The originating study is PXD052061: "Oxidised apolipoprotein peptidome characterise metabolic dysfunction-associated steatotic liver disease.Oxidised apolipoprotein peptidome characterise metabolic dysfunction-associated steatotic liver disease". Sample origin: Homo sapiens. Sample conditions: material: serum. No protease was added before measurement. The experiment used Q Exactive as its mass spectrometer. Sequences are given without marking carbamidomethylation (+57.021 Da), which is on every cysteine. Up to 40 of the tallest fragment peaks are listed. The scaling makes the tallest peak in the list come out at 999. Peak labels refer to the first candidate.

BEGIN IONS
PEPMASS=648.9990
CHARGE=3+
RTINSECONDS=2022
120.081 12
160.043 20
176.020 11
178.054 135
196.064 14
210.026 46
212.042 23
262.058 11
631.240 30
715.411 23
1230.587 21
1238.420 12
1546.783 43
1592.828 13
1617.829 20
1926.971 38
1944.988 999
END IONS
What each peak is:
715.411 y7+
1230.587 b12+
1546.783 y14-NH3+
1617.829 y15-NH3+
1944.988 parent+
120.081 immonium F
Ranked matches:
#1 (pyro)-QAGAAGSRMNFRPGVLSSR [60%]